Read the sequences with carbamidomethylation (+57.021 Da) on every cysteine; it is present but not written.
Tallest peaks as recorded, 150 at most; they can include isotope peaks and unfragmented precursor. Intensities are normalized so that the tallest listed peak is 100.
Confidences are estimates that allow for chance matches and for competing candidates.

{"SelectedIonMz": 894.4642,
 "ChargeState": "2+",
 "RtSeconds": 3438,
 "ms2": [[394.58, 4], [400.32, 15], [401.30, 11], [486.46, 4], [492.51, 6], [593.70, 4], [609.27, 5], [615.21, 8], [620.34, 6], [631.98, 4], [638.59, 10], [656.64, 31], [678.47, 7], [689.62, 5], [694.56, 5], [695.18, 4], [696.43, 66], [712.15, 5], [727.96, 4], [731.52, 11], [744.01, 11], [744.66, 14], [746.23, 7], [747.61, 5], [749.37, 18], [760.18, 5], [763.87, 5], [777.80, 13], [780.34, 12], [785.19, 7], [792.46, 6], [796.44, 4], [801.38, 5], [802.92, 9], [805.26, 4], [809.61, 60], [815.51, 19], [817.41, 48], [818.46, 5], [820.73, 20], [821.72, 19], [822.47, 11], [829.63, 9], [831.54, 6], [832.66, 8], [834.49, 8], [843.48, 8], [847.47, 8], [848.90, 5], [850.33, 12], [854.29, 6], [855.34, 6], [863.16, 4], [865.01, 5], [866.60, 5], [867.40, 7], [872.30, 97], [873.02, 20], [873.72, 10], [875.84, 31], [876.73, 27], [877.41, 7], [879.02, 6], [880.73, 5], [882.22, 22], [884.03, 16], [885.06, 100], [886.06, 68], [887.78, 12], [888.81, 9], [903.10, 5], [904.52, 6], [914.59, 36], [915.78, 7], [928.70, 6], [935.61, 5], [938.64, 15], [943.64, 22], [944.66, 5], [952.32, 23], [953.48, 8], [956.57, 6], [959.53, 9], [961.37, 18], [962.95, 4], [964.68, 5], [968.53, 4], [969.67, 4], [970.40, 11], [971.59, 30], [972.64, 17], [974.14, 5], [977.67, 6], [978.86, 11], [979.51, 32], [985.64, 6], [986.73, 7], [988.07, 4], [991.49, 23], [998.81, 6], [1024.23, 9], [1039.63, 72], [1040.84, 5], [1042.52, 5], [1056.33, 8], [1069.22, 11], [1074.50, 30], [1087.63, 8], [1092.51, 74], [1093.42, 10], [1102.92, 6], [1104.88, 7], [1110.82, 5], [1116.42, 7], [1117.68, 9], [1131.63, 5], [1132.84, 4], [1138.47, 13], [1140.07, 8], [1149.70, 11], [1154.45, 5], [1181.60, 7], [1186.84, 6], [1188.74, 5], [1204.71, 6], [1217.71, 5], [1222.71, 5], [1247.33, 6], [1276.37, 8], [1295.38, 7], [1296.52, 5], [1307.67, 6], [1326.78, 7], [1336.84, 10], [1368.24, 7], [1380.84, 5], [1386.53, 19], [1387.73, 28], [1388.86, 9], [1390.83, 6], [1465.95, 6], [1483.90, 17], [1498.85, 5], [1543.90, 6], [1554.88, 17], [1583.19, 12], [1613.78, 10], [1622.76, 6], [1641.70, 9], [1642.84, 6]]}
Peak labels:
y6-18: 678.47
y6: 696.43
b7-18: 731.52
b7: 749.37
y7-17: 792.46
y7: 809.61
a8: 822.47
b8: 850.33
precursor-18(2+): 885.06
y8: 938.64
b9: 979.51
y9: 1039.63
b10-18: 1074.50
b10: 1092.51
b10 isotope: 1093.42
y11-17: 1222.71
y12: 1326.78
b12: 1336.84
b13: 1483.90
b14: 1554.88
What it could be:
- SFVQSTVTELPFFASK (prob. 0.99)
Modifications: none | Chemical formula: C84H126N18O25 | Precursor error: -0.2 ppm | Intensity explained: 30% | Observed mass: 1786.914 Da | Order not fixed by the main ion series: S1-Q4, S5-V7, P11-F12, S15-K16

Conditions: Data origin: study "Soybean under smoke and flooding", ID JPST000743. The sample: organism: Glycine max. Proteolysis: trypsin. Spectra from LTQ Orbitrap. Fragment masses are of low resolution, good to about 0.5 m/z.